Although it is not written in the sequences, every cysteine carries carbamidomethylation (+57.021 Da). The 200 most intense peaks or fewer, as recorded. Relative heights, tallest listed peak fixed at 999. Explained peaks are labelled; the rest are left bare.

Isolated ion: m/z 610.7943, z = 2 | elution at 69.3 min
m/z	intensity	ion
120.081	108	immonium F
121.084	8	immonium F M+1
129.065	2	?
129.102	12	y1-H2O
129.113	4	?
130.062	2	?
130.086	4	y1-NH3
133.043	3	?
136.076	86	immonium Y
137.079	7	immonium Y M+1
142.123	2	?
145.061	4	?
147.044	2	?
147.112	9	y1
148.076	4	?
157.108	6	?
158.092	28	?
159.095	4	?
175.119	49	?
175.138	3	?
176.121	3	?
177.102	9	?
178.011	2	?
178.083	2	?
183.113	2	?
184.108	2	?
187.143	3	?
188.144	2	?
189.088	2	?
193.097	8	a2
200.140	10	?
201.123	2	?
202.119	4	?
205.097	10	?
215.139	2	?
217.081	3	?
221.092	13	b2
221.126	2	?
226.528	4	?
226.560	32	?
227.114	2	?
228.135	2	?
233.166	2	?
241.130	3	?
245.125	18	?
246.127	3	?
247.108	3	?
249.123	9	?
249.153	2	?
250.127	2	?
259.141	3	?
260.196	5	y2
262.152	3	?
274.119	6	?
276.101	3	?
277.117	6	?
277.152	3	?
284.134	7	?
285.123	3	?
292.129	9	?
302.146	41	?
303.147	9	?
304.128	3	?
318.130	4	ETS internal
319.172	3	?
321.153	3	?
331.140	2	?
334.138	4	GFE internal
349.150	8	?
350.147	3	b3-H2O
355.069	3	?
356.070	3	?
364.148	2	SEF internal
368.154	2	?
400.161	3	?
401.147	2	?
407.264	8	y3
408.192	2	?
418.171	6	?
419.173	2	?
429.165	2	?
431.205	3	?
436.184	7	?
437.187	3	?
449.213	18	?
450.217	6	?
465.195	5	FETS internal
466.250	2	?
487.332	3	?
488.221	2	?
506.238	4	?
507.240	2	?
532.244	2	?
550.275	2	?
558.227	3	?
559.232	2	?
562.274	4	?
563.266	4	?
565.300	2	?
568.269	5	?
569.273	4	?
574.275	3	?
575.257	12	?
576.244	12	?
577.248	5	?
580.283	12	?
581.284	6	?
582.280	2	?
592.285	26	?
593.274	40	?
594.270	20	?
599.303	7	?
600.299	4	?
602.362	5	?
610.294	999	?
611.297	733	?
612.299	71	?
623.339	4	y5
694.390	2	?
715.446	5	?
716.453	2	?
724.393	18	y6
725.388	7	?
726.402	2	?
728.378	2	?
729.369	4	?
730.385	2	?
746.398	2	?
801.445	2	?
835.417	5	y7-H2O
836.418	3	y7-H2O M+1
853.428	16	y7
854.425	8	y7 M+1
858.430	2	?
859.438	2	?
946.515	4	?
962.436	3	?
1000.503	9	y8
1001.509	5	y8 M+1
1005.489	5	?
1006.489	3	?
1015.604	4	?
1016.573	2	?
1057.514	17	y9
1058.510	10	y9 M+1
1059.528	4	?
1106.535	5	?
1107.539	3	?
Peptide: YGFETSEFIK
Confidence: high
Elemental formula: C58H81N11O18; Theoretical neutral mass: 1219.5761 Da; Precursor mass error: -1.7 ppm; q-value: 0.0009; Organism: Fervidobacterium changbaicum; Measured neutral mass: 1219.574 Da; Order not shown by the fragments: S6-E7

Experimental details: Sampled organism(s): Fervidobacterium changbaicum. Comparative shotgun proteomics of the thermophilic bacterium Fervidobacterium changbaicum CBS-1 grown anaerobically on chicken feather or glucose as sole carbon source. Cellular proteome and exoproteome were analysed to find enzymes involved in feather keratin degradation. Sample conditions: strain: CBS-1; genome: CP026721. Cleavage enzyme: trypsin. Instrument: Orbitrap Exploris 480.